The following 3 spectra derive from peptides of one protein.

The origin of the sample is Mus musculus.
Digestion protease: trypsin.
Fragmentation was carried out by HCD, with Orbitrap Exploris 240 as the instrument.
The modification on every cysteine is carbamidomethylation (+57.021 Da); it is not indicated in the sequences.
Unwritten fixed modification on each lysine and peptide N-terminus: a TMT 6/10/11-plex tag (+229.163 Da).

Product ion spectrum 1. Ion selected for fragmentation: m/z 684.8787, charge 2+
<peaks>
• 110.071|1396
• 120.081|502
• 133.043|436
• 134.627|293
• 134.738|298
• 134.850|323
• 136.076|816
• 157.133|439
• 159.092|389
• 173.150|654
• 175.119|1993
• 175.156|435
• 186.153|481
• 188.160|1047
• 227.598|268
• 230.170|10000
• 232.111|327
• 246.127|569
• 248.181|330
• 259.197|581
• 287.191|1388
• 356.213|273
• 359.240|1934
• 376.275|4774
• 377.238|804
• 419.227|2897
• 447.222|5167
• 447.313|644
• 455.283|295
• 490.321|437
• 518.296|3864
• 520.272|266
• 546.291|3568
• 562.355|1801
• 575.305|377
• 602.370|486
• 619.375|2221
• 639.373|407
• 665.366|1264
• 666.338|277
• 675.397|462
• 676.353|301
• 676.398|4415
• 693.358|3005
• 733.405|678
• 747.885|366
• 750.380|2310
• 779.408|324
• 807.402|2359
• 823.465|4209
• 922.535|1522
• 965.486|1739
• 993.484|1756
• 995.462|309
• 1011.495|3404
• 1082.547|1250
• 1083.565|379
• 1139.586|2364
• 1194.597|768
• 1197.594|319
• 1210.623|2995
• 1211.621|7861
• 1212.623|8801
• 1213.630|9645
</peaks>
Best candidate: GCVFGGWK, 99%
Assignments:
- y1, 376.275
- y2, 562.355
- y3, 619.375
- y4, 676.398
- y5, 823.465
- y6, 922.535
- b1, 287.191
- b2, 447.222
- b3, 546.291
- b4, 693.358
- b5, 750.380
- b6, 807.402
- b7, 993.484
- a1, 259.197
- a2, 419.227
- a3, 518.296
- a4, 665.366
- a6, 779.408
- a7, 965.486
- imm. F, 120.081
- imm. C(cam), 133.043
- imm. W, 159.092
- whole tag, 230.170

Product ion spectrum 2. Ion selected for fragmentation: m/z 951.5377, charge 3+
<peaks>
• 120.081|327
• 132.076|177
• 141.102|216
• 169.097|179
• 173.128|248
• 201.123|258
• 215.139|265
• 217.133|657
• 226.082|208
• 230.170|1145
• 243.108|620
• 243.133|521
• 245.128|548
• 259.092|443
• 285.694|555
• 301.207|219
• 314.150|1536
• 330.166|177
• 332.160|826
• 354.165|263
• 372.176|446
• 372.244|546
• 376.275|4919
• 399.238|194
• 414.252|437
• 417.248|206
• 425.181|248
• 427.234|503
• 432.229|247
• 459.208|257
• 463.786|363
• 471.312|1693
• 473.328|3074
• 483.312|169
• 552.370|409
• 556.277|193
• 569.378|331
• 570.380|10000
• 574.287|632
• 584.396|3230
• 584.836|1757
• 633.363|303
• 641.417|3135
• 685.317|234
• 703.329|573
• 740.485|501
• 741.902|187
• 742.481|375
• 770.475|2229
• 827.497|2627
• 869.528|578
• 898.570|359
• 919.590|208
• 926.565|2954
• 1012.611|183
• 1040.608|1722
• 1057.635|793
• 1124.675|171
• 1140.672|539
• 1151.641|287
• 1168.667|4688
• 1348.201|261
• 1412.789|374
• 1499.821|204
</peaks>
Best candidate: AAVLWGVNQPFSIEEIEVAPPK, 99%
Assignments:
- y1, 376.275
- y2, 473.328
- y3, 570.380
- y3 2+, 285.694
- y4, 641.417
- y5, 740.485
- y6, 869.528
- b1, 301.207
- b2, 372.244
- b3, 471.312
- b4, 584.396
- b5, 770.475
- b6, 827.497
- b7, 926.565
- b8, 1040.608
- b9, 1168.667
- b11, 1412.789
- b12, 1499.821
- y3-H2O, 552.370
- b9-NH3, 1151.641
- a5, 742.481
- a7, 898.570
- a8, 1012.611
- a9, 1140.672
- AP-CO internal, 141.102
- AP internal, 169.097
- SI-CO internal, 173.128
- SI internal, 201.123
- IE-CO internal, 215.139
- PF-CO internal, 217.133
- NQ internal, 243.108
- IE internal, 243.133
- PF internal, 245.128
- EE internal, 259.092
- PFS-H2O internal, 314.150
- SIE internal, 330.166
- PFS internal, 332.160
- IEE-H2O internal, 354.165
- IEE internal, 372.176
- VLW internal, 399.238
- SIEE internal, 459.208
- PFSIE internal, 574.287
- PFSIEE internal, 703.329
- imm. F, 120.081
- whole tag, 230.170

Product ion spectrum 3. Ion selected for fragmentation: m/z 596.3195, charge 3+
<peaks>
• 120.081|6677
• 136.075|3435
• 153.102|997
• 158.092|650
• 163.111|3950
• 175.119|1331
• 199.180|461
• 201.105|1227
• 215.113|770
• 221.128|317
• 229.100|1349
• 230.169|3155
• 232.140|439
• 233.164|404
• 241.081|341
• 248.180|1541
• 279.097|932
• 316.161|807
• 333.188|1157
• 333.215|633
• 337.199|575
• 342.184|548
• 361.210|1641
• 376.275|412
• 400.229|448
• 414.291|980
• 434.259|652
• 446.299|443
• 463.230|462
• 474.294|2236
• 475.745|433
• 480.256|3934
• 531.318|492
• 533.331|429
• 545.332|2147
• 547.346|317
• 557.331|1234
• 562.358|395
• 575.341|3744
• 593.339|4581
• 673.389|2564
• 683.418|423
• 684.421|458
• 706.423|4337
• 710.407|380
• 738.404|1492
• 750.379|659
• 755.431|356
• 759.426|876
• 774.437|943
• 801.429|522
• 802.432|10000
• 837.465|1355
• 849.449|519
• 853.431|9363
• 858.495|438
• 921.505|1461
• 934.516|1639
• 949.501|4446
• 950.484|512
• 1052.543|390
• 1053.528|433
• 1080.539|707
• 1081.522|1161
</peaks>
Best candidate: MLTYDPMLLFTGR, 99%
Assignments:
- y1, 175.119
- y2, 232.140
- y3, 333.188
- y4, 480.256
- y5, 593.339
- y6, 706.423
- y7, 837.465
- y8, 934.516
- b1, 361.210
- b2, 474.294
- b3, 575.341
- b4, 738.404
- b5, 853.431
- b6, 950.484
- b7, 1081.522
- y1-NH3, 158.092
- y2-NH3, 215.113
- y3-NH3, 316.161
- y4-NH3, 463.230
- b3-H2O, 557.331
- a1, 333.215
- a2, 446.299
- a3, 547.346
- a4, 710.407
- a7, 1053.528
- PM-CO internal, 201.105
- PM internal, 229.100
- YD internal, 279.097
- PML internal, 342.184
- imm. F, 120.081
- imm. Y, 136.075
- whole tag, 230.169

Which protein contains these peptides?
All-trans-retinol dehydrogenase [NAD(+)] ADH7 (Adh7, Q64437).

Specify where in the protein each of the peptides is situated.
AAVLWGVNQPFSIEEIEVAPPK (12-33), MLTYDPMLLFTGR (300-312), GCVFGGWK (316-323).

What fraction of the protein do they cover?
The protein has 374 residues and they cover 43 of them (11%).